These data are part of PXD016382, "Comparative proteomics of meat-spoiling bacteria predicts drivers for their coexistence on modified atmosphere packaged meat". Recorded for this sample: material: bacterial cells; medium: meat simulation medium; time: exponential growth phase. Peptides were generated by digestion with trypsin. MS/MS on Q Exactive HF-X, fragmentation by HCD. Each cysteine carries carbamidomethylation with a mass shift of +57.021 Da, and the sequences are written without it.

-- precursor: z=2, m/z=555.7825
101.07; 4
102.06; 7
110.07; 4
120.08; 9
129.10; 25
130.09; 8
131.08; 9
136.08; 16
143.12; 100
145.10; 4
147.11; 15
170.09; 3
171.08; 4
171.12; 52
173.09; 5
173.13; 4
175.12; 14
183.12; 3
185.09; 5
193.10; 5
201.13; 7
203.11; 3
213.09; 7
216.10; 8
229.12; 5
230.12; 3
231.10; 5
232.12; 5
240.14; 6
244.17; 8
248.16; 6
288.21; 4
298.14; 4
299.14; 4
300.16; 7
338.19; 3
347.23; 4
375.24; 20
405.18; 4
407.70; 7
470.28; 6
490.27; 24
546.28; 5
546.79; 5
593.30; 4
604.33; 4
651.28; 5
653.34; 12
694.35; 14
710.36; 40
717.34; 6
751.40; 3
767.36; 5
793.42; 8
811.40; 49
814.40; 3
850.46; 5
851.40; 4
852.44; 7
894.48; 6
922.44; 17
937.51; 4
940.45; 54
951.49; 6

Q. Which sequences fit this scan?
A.
#1 AVETGYDSIR 0.99

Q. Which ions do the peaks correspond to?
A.
| m/z | ion |
|---|---|
| 175.12 | y1 |
| 288.21 | y2 |
| 375.24 | y3 |
| 490.27 | y4 |
| 653.34 | y5 |
| 710.36 | y6 |
| 811.40 | y7 |
| 940.45 | y8 |
| 171.12 | b2 |
| 300.16 | b3 |
| 922.44 | y8-H2O |
| 143.12 | a2 |
| 173.13 | SI-CO internal |
| 183.12 | SI-H2O internal |
| 201.13 | SI internal |
| 203.11 | ET-CO internal |
| 213.09 | ET-H2O internal |
| 229.12 | VE internal |
| 231.10 | ET internal |
| 102.06 | imm(E) |
| 136.08 | imm(Y) |

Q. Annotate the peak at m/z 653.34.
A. m/z 653.34: y5, the last 5 residues (YDSIR), charge 1+.